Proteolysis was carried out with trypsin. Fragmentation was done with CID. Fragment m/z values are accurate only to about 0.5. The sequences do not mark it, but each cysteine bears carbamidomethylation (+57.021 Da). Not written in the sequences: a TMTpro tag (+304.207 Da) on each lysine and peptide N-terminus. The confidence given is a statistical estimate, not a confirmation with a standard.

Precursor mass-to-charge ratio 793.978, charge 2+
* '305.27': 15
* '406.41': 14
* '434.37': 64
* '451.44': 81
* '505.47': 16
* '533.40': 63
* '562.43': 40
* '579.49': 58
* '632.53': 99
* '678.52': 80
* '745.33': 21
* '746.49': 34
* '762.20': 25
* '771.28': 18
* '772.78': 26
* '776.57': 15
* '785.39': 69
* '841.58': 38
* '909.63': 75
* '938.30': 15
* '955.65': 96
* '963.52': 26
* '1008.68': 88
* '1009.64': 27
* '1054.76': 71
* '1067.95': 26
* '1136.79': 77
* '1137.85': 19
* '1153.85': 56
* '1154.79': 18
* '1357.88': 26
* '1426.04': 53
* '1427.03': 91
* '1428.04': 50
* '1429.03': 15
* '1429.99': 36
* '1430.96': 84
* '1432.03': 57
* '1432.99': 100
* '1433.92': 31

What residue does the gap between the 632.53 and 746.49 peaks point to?
Subtraction gives 113.96, which matches the residue mass of asparagine (N) (114.04).

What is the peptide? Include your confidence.
EVVNYVQK (confidence 0.99)

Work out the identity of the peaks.
406.41 = a1, 434.37 = b1, 451.44 = y1, 505.47 = a2, 533.40 = b2, 562.43 = y2-NH3, 579.49 = y2, 632.53 = b3, 678.52 = y3, 746.49 = b4, 785.39 = precursor-H2O++, 841.58 = y4, 909.63 = b5, 955.65 = y5, 1008.68 = b6, 1009.64 = b6 iso1, 1054.76 = y6, 1136.79 = b7, 1137.85 = b7 iso1, 1153.85 = y7, 1154.79 = y7 iso1

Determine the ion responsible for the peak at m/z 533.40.
That peak, m/z 533.40, is b2: the first 2 residues (EV), charge 1+.

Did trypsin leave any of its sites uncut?
None.

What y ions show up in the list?
y1, y2, y3, y4, y5, y6 and y7.